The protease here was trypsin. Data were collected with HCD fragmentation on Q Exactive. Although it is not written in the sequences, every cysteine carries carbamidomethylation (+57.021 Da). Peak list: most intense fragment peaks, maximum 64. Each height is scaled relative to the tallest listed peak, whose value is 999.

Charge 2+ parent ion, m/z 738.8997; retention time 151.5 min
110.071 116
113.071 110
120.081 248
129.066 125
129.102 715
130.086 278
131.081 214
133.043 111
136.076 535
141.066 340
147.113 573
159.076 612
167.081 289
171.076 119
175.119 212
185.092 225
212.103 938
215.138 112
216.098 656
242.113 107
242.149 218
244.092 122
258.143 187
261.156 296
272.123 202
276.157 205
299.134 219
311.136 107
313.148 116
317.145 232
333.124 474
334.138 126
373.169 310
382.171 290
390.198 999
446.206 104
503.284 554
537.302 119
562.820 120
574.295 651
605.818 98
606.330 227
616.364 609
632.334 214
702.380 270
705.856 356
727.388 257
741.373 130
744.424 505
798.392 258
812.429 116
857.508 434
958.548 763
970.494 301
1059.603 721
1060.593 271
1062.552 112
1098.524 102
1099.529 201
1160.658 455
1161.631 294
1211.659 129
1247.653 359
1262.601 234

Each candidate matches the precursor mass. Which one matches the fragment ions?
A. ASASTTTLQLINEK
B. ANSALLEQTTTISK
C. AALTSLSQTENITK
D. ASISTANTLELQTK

A - ASASTTTLQLINEK. b and y ions matched in the spectrum: 12 for A, 1 for B, 1 for C and 2 for D.

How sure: 99%
What each peak is:
y1-H2O	129.102
y1-NH3	130.086
a2	131.081
b2-H2O	141.066
y1	147.113
b2	159.076
b3-H2O	212.103
internal-TL	215.138
internal-LQ	242.149
internal-NE	244.092
y2-H2O	258.143
y2	276.157
b4-H2O	299.134
b4	317.145
y3-NH3	373.169
y3	390.198
y4	503.284
y5	616.364
y6	744.424
y7	857.508
y8	958.548
y9	1059.603
y10	1160.658
Probable second peptide in the scan: TNYESAQFYLNK, 2+, precursor 739.35. Ions: b2 216.098, y2 261.156, y4 537.302, y6 812.429, y8 970.494, y10 1262.601